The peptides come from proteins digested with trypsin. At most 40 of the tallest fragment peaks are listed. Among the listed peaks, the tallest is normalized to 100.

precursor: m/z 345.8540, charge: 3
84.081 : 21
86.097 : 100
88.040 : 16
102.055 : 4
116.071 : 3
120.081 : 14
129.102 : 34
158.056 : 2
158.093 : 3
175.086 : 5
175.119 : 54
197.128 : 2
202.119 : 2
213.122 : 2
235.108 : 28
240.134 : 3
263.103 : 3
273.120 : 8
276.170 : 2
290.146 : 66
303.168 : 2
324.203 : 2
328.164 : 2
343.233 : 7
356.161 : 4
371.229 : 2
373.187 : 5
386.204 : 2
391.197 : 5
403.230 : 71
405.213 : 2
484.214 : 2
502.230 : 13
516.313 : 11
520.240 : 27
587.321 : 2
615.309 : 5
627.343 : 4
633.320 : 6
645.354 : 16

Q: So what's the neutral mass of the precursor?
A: Subtract 1.00728 from the m/z and multiply the result by 3: 1034.540 Da.

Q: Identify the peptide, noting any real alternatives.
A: DFKEILDR [almost certain]

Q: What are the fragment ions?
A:
y1: 175.119
y2: 290.146
y3: 403.230
y3²⁺: 202.119
y4: 516.313
y5: 645.354
b2: 263.103
b3: 391.197
b4: 520.240
b5: 633.320
y1-NH3: 158.093
y2-NH3: 273.120
y3-NH3: 386.204
y5-H2O: 627.343
b3-H2O: 373.187
b4-H2O: 502.230
b5-H2O: 615.309
a1: 88.040
a2: 235.108
int(FK): 276.170
int(KEI): 371.229
int(FKE): 405.213
Imm-K-NH3: 84.081
Imm-L/I: 86.097
Imm-E: 102.055
Imm-F: 120.081

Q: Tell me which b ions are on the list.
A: b2, b3, b4 and b5.

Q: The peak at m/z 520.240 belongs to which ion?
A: That peak, m/z 520.240, is b4: the first 4 residues (DFKE), charge 1+.